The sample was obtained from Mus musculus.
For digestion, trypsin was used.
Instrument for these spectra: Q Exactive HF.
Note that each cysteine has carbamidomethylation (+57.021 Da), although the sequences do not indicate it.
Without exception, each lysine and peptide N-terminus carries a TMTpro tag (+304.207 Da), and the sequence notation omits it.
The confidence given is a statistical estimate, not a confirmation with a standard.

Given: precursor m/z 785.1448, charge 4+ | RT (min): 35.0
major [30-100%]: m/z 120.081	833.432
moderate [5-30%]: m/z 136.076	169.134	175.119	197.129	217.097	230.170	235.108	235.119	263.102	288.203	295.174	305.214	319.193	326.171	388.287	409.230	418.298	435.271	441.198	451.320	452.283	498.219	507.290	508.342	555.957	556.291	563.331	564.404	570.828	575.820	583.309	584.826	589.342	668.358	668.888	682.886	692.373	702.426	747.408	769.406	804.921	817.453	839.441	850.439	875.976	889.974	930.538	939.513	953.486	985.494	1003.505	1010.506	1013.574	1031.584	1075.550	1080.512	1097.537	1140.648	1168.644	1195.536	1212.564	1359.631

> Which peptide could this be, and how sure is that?
FHLDLTHPVEDGIFDSGNFEQFLR
Reliability: 99%

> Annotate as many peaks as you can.
imm. F = 120.081, b12^2 = 833.432, y1 = 175.119, y5 = 692.373, y4 = 563.331, y6 = 839.441, y8 = 1010.506, y9 = 1097.537, b7^2 = 584.826, y10 = 1212.564, b1 = 452.283, b4 = 817.453, b6-H2O = 1013.574, b11^2 = 804.921, b6 = 1031.584, y7 = 953.486, internal PV-CO = 169.134, y3 = 435.271, b2 = 589.342, internal PVEDG = 498.219, b7 = 1168.644, b6-H2O^2 = 507.290, b4^2 = 409.230, y2 = 288.203, b7-H2O^2 = 575.820, b13^2 = 889.974, b9^2 = 682.886, b5 = 930.538, cleaved tag = 305.214, internal PV = 197.129, internal FD = 263.102, b10^2 = 747.408, internal PVED = 441.198, y11 = 1359.631, b12^3 iso1 = 556.291, internal PVE = 326.171, y9-NH3 = 1080.512, b2^2 = 295.174, b12^3 = 555.957, internal HP = 235.119, a7 = 1140.648, y10-NH3 = 1195.536, b3 = 702.426, internal FD-CO = 235.108

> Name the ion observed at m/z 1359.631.
m/z 1359.631 is y11: the last 11 residues (FDSGNFEQFLR), charge 1+.

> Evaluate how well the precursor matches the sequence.
Since the calculated m/z is 785.1467, the error works out to -2.5 ppm.

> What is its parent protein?
Ribosomal protein eL22-like 1 (Rpl22l1, Q9D7S7), residues 16 to 39.

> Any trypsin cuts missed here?
No, none.